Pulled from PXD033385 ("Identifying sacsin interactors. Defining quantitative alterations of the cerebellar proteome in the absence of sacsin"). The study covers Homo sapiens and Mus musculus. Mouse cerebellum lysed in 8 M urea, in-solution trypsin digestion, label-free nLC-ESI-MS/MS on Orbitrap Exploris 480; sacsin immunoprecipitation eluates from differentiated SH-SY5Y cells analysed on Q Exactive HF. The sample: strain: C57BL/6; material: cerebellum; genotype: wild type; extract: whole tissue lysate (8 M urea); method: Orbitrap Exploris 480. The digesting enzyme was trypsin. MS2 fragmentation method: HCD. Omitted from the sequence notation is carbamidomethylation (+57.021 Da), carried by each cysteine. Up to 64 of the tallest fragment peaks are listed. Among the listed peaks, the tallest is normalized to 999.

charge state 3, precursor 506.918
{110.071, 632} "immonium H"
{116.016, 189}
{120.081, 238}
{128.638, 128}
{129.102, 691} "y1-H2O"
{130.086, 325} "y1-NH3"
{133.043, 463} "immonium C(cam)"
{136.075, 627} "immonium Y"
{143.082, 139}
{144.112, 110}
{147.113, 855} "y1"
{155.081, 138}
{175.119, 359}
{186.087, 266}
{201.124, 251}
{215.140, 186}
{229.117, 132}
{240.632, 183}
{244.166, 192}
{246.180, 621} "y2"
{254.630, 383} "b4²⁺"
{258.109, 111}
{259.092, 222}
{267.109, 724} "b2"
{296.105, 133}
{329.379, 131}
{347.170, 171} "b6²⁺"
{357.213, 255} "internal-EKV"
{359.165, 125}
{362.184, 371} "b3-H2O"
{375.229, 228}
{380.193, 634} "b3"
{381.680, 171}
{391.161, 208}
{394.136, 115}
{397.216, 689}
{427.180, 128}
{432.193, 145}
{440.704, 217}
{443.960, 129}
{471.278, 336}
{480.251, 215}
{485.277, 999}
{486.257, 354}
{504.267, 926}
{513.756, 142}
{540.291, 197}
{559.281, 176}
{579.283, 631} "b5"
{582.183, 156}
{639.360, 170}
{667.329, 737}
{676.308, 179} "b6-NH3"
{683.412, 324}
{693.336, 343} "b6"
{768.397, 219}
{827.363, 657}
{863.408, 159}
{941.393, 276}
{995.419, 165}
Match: HELQANCYEKVK
Certainty: confident, 98%
Alternatives: none
PTMs: only the fixed ones
Molecular formula: C65H103N19O21S
Share of listed intensity explained: 41%
Cleavages seen: 7 of 11
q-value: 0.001
Protein: ADF-H domain-containing protein (Cfl1, Q9CX22)
Location: 133-144
Protein's organism: Mus musculus